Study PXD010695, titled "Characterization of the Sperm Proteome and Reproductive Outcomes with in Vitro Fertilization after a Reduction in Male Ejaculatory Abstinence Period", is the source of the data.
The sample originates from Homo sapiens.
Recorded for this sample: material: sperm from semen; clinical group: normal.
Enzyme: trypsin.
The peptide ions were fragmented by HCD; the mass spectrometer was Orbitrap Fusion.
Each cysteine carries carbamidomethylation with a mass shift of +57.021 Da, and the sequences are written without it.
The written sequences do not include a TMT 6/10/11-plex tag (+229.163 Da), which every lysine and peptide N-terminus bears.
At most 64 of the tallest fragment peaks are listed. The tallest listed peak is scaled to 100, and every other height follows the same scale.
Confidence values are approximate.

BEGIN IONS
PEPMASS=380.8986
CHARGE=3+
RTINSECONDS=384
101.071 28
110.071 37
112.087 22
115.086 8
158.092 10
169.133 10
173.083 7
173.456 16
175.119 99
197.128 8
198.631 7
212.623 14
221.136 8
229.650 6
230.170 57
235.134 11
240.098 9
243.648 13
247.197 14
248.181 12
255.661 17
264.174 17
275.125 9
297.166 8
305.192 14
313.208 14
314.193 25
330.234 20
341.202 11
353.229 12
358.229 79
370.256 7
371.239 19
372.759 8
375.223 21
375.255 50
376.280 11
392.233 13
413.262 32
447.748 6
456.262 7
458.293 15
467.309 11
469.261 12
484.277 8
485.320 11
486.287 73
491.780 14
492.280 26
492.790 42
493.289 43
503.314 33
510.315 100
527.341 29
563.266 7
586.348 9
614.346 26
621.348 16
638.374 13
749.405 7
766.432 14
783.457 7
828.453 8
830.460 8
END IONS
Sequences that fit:
1. QQQPVRR (probable, 95%)
Mass error: +1.2 ppm | Observed mass: 1139.674 Da
Fragment assignments:
| m/z | ion |
|---|---|
| 101.07 | immonium Q |
| 112.09 | immonium R-NH3 |
| 158.09 | y1-NH3 |
| 169.13 | internal-PV-CO |
| 175.12 | y1 |
| 197.13 | internal-PV |
| 230.17 | whole tag |
| 255.66 | y4-NH3²⁺ |
| 264.17 | y4²⁺ |
| 313.21 | y2-H2O |
| 314.19 | y2-NH3 |
| 330.23 | a1 |
| 353.23 | internal-PVR |
| 358.23 | b1 |
| 375.22 | p-NH3³⁺ |
| 392.23 | y6²⁺ |
| 413.26 | y3-NH3 |
| 458.29 | a2 |
| 469.26 | b2-NH3 |
| 486.29 | b2 |
| 510.32 | y4-NH3 |
| 527.34 | y4 |
| 586.35 | a3 |
| 614.35 | b3 |
| 638.37 | y5-NH3 |
| 766.43 | y6-NH3 |
| 783.46 | y6 |